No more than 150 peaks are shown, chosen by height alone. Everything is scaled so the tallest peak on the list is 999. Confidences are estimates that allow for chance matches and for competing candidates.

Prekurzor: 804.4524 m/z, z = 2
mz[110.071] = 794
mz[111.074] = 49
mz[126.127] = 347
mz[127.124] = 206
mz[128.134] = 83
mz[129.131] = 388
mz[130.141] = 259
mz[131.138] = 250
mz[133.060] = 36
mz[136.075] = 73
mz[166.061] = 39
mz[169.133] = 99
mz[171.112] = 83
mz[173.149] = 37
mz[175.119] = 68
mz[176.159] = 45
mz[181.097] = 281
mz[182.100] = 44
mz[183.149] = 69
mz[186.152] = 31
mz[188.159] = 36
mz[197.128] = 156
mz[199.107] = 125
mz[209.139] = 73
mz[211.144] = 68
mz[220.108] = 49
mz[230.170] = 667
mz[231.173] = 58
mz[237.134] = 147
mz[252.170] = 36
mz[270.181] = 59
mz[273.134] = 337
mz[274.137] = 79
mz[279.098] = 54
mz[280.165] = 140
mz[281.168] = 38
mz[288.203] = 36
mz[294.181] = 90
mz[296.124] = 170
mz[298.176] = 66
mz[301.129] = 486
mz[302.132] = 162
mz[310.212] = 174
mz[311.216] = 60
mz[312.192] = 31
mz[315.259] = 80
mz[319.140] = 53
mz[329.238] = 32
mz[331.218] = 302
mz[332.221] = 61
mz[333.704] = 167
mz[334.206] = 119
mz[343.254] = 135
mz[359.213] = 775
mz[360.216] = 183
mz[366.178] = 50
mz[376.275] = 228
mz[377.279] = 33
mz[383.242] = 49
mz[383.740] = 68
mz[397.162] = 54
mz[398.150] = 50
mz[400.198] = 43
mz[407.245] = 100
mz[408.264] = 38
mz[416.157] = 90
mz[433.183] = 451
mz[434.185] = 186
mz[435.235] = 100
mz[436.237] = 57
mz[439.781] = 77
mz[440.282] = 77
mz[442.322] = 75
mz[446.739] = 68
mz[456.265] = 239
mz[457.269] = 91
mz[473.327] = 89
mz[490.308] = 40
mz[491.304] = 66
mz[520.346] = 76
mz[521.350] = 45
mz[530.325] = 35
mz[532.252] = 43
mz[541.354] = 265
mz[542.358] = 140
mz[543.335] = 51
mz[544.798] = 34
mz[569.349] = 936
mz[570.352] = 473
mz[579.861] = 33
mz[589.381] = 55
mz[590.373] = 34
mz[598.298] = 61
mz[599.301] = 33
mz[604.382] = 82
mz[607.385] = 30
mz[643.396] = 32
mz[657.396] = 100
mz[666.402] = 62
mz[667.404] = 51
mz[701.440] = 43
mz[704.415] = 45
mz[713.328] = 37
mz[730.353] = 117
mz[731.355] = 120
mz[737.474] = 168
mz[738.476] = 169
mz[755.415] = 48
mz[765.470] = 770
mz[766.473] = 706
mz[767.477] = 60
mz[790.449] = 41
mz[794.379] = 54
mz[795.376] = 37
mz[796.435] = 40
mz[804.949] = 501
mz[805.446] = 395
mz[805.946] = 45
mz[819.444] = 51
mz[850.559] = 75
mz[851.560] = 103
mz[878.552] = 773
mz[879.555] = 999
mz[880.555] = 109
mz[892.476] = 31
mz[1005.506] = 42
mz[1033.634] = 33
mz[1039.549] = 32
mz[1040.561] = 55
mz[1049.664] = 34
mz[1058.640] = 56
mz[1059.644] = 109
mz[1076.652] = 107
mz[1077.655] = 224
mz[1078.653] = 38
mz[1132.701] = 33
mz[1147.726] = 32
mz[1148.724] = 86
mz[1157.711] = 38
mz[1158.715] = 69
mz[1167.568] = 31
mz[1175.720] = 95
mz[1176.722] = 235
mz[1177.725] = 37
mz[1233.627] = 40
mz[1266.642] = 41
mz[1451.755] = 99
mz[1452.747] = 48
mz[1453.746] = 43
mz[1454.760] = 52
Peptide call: [TMT6plex]-EPIPVLPTVHYN
Reliability: almost certain
Alternative assignments: none
Elemental formula: C73[13C]4H119N16[15N]O20
Monoisotopic mass: 1606.8922 Da
Bond coverage: 10 of 11
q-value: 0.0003
Order not fixed by the main ion series: P7-T8
Identified fragments: 110.07: immonium H; 111.07: immonium H 13C; 126.13: reporter ion; 127.12: reporter ion; 128.13: reporter ion; 129.13: reporter ion; 130.14: reporter ion; 131.14: reporter ion; 133.06: y1; 136.08: immonium Y; 169.13: internal PV-CO; 171.11: internal PT-CO; 181.10: internal PT-H2O; 182.10: internal PT-H2O 13C; 183.15: internal PI-CO; 197.13: internal PV; 199.11: internal PT; 209.14: internal VH-CO; 211.14: internal PI; 230.17: whole tag; 231.17: whole tag 13C; 237.13: internal VH; 273.13: internal HY-CO; 274.14: internal HY-CO 13C; 279.10: y2-NH3; 280.17: internal PTV-H2O; 281.17: internal PTV-H2O 13C; 294.18: internal LPT-H2O; 296.12: y2; 298.18: internal PTV; 301.13: internal HY; 302.13: internal HY 13C; 310.21: internal IPV; 311.22: internal IPV 13C; 312.19: internal LPT; 331.22: a1; 332.22: a1 13C; 359.21: b1; 360.22: b1 13C; 400.20: internal VHY; 416.16: y3-NH3; 433.18: y3; 434.19: y3 13C; 435.24: internal PTVH; 436.24: internal PTVH 13C; 456.27: b2; 457.27: b2 13C; 520.35: internal PIPVL; 521.35: internal PIPVL 13C; 532.25: y4; 541.35: a3; 542.36: a3 13C; 569.35: b3; 570.35: b3 13C; 598.30: internal PTVHY; 599.30: internal PTVHY 13C; 666.40: b4; 667.40: b4 13C; 713.33: y6-NH3; 730.35: y6; 737.47: a5; 765.47: b5; 766.47: b5 13C; 767.48: b5 13C2; 850.56: a6; 878.55: b6; 1039.55: y9; 1058.64: b8-H2O; 1076.65: b8; 1147.73: a9; 1157.71: b9-H2O; 1175.72: b9

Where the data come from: The study's record names Homo sapiens and Mus musculus. The sample: method: TMT isobaric labelling, high pH reversed-phase fractionation, nanoLC-MS/MS DDA; fraction: fraction 11. Protease: trypsin. Acquired with HCD fragmentation.